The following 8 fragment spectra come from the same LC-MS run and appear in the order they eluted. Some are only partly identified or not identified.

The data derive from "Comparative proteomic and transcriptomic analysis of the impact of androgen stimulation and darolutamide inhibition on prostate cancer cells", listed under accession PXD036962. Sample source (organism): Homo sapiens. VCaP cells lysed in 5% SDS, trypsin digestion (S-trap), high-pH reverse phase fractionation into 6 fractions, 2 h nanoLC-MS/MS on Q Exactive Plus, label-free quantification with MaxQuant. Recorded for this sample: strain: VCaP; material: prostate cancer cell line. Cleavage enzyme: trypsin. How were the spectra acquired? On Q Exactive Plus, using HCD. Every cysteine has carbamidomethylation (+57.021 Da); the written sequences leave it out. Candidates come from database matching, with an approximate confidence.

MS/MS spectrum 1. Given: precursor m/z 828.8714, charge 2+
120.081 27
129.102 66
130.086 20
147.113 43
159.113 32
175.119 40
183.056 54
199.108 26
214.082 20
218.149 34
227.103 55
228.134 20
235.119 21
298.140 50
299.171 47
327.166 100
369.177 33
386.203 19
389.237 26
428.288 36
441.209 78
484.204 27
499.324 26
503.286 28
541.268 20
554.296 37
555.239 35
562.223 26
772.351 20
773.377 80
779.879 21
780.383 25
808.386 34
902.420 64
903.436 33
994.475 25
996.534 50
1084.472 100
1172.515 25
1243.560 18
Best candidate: not identified
Measured neutral mass: 1655.728 Da

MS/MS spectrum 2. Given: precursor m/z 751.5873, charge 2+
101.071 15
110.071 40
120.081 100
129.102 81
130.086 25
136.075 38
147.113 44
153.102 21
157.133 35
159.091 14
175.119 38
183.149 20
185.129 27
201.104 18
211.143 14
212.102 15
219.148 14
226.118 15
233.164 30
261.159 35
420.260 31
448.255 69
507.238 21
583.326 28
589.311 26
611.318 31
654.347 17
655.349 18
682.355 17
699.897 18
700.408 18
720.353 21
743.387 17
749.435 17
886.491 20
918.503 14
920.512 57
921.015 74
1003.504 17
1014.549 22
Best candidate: unknown
Measured neutral mass: 1501.160 Da

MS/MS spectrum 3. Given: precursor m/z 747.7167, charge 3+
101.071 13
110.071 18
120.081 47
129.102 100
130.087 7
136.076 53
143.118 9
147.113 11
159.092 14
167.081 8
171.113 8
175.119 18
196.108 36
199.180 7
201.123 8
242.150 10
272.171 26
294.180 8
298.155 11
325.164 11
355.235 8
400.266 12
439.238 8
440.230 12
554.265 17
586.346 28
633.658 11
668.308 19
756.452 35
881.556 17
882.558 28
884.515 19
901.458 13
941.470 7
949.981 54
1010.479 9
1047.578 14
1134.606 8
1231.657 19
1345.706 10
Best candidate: none found
Measured neutral mass: 2240.128 Da

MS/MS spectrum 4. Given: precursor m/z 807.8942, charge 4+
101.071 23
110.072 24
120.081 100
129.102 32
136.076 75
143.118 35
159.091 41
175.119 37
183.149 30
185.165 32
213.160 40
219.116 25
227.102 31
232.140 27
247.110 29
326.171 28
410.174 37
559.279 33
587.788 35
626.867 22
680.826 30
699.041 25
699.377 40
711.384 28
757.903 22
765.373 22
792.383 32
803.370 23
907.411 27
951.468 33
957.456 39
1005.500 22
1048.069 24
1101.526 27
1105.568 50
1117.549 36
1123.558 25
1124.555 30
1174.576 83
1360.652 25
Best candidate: not identified
Measured neutral mass: 3227.548 Da

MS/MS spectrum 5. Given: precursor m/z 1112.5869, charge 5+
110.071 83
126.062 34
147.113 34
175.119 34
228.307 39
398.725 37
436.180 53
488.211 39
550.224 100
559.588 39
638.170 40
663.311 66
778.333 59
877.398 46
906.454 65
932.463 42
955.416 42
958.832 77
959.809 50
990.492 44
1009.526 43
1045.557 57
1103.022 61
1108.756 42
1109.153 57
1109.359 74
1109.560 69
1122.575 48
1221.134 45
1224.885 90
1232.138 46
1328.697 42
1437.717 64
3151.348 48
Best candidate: no peptide assigned
Measured neutral mass: 5557.898 Da

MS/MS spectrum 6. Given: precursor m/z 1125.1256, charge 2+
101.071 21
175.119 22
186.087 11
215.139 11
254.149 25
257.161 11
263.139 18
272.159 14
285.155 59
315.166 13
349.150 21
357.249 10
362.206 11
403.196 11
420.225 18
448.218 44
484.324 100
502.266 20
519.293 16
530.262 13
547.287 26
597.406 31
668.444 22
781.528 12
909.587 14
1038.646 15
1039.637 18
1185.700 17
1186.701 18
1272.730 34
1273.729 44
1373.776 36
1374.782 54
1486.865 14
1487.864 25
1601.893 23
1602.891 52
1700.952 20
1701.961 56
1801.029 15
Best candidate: unidentified
Measured neutral mass: 2248.237 Da

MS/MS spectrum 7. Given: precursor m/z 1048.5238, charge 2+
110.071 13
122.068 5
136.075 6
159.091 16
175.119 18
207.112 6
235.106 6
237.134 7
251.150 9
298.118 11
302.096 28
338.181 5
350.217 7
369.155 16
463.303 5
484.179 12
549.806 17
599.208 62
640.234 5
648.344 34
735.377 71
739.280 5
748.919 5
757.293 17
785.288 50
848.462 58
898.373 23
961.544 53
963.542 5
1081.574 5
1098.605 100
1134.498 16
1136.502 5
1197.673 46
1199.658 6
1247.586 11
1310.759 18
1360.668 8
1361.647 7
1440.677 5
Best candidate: unknown
Measured neutral mass: 2095.033 Da

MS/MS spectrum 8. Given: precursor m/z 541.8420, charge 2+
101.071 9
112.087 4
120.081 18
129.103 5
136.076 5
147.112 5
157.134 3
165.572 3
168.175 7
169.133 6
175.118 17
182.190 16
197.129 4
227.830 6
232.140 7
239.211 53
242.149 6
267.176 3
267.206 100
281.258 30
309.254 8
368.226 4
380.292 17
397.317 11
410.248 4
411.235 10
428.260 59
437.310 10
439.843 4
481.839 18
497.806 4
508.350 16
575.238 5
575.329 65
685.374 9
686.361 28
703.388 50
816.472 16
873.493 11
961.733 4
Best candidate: no confident match
Measured neutral mass: 1081.669 Da